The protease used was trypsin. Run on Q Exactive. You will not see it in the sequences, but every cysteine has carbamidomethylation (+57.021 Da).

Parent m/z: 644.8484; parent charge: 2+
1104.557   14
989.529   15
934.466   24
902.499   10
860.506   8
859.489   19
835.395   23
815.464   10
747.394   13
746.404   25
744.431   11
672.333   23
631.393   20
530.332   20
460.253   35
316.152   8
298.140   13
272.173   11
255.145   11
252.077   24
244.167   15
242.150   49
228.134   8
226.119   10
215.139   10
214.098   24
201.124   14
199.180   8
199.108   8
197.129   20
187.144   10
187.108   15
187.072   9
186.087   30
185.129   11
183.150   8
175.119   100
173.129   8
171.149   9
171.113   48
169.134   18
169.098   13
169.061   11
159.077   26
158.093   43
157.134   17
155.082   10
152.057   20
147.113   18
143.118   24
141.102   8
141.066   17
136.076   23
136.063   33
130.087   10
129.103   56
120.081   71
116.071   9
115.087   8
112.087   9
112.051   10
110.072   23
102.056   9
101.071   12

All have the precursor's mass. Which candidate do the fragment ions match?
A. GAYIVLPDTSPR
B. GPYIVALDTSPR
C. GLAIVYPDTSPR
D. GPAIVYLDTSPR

C.

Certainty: 0.99
Fragment assignments:
112.087 immonium R-17
136.076 immonium Y
143.118 a_2
158.093 y_1-17
171.113 b_2
175.119 y_1
242.150 b_3
255.145 y_2-17
272.173 y_2
460.253 y_4
672.333 y_6
835.395 y_7
934.466 y_8